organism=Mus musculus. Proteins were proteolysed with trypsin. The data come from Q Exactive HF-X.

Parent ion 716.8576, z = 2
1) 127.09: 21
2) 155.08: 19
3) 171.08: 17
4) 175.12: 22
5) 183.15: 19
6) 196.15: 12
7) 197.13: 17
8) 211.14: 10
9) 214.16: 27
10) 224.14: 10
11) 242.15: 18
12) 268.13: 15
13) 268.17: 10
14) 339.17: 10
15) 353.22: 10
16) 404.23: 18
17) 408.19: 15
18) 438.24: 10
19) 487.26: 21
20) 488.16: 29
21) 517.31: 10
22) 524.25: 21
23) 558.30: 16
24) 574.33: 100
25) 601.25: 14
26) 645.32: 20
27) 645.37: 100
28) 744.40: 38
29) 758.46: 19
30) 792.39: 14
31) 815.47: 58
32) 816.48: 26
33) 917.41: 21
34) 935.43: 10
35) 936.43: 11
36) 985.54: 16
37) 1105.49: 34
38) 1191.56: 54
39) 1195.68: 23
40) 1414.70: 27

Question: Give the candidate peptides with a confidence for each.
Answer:
1. QLGC(+45.99)GLAVSAPGSAR (prob. 99%)

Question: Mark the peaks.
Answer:
175.12 → y1
487.26 → y5
558.30 → y6
744.40 → y8
985.54 → y11
1191.56 → y13
242.15 → b2
224.14 → b2-18
488.16 → b5-17
601.25 → b6-17
214.16 → a2

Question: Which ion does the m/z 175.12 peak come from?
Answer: m/z 175.12, ion y1, the last residue (R), charge 1+.

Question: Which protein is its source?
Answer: Scavenger receptor cysteine-rich domain-containing protein DMBT1 (Dmbt1, Q60997), residues 503 to 517.

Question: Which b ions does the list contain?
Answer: b2.

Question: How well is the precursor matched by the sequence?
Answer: Error in ppm: +3.1 (calculated m/z 716.8554).